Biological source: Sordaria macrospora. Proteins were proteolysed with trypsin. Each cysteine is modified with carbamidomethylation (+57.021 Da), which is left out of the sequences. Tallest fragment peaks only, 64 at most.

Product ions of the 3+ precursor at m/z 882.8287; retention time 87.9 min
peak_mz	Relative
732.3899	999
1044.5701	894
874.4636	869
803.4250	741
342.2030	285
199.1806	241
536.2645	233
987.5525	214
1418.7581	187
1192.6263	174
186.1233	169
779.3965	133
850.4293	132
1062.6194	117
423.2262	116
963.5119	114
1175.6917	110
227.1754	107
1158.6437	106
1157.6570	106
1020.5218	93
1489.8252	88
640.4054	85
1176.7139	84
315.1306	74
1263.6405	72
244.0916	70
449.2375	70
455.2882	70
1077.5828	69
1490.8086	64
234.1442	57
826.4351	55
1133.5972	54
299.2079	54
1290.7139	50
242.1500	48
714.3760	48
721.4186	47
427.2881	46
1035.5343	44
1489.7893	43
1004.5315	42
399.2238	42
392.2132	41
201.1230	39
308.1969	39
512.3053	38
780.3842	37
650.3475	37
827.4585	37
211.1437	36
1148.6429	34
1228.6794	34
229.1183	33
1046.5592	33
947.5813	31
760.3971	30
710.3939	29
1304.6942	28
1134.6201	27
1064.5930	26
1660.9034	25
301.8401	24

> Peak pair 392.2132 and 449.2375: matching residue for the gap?
Here the gap is 57.0243, a match for glycine (G) with its residue mass of 57.0215.

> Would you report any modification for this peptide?
No, there is none to report.

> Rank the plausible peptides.
1. LIDLGKPPIDINEALGIAAPVSGSASK | 99%

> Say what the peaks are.
mz,ion
732.3899,y8
1044.5701,y12
874.4636,y10
803.4250,y9
342.2030,b3
199.1806,a2
536.2645,y6
987.5525,y11
186.1233,int GK
1062.6194,b10
423.2262,int PPID
1175.6917,b11
227.1754,b2
1157.6570,y13
1489.8252,b14
640.4054,b6
315.1306,int NEA
244.0916,int NE
449.2375,y5
455.2882,b4
234.1442,y2
299.2079,int LGK
242.1500,int ALG
714.3760,y8-H2O
427.2881,a4
399.2238,int IDLG
392.2132,y4
201.1230,int ID-CO
308.1969,int PPI
512.3053,b5
650.3475,int PPIDIN
211.1437,int PI
1228.6794,y14
229.1183,int ID
947.5813,b9